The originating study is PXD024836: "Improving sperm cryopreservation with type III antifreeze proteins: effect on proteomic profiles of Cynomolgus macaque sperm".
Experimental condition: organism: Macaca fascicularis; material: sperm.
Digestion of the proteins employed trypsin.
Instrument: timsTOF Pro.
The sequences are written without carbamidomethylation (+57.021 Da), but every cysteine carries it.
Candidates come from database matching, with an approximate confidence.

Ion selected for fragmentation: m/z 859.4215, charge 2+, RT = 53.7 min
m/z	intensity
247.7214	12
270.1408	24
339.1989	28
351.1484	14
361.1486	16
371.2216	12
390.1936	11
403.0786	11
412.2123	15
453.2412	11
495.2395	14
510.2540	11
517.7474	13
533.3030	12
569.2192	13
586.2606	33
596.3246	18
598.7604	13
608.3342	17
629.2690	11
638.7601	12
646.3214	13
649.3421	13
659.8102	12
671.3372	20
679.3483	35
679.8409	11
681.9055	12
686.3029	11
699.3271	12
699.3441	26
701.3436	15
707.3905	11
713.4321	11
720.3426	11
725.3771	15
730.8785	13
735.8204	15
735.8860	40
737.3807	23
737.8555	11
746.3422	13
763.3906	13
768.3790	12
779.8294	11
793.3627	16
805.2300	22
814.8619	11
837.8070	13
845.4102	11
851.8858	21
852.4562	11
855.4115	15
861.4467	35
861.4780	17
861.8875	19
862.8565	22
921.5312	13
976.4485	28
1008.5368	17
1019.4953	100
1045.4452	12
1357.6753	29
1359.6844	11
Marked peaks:
* 1019.4953 = y8+
* 510.2540 = y8++
* 1357.6753 = y11+ +PQI
* 679.3483 = y11++
* 735.8860 = y12++ +I
* 361.1486 = b3+ +SCI
* 586.2606 = b5+ +PQ
* 699.3441 = b6+ +I
* 768.3790 = b13-NH3++
* 339.1989 = int IPQ
* 725.3771 = int PEIQKE
Putative IDs:
* SCIPQIPEIQKEEF: 40%
* something unlisted: 60%
Precursor neutral mass: 1716.828 Da